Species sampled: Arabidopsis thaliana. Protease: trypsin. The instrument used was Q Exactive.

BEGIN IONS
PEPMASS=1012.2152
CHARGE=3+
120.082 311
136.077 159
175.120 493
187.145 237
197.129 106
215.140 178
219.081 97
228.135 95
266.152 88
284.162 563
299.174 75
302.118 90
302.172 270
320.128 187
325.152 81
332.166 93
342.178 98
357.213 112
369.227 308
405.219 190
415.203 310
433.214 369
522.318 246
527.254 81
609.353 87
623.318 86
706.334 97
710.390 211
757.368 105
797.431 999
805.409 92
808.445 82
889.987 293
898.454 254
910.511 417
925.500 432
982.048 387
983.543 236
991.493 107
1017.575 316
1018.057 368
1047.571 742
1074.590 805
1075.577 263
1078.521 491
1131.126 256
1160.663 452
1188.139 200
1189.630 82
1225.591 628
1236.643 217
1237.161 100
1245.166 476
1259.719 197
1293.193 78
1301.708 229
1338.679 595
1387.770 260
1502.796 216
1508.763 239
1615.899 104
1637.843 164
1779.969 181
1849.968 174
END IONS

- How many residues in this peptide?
  27 residues in total.

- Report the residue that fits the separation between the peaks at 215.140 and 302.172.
  A difference of 87.032 is observed; it matches serine (S), residue mass 87.032.

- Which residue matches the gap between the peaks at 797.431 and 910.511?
  The distance between the peaks is 113.080, which fits the residue mass of leucine or isoleucine (L/I), 113.084.

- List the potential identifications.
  {"ITSMINNLNALAYLDQVLHISTSPLHR": "secure"}

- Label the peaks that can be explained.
  136.077 = Y immonium; 175.120 = y1; 187.145 = a2; 197.129 = b2-H2O; 215.140 = b2; 219.081 = int(SM); 228.135 = int(IN); 284.162 = b3-H2O; 299.174 = int(LNA); 302.118 = int(TSM-H2O); 302.172 = b3; 320.128 = int(TSM); 332.166 = int(SMI); 342.178 = int(INN); 405.219 = a4; 415.203 = b4-H2O; 433.214 = b4; 522.318 = y4; 609.353 = y5; 710.390 = y6; 757.368 = b7-NH3; 797.431 = y7; 808.445 = y14++; 889.987 = y15++; 910.511 = y8; 925.500 = y16++; 982.048 = y17++; 1017.575 = y18++; 1047.571 = y9; 1074.590 = y19++; 1131.126 = y20++; 1160.663 = y10; 1188.139 = y21++; 1236.643 = y22-NH3++; 1245.166 = y22++; 1259.719 = y11; 1293.193 = y23-NH3++; 1301.708 = y23++; 1387.770 = y12; 1502.796 = y13; 1615.899 = y14; 1849.968 = y16

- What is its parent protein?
  Stress-response A/B barrel domain-containing protein UP3 (UP3, Q9SIP1), residues 66 to 92 (shared; other genes: 2).

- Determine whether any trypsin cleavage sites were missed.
  There are none.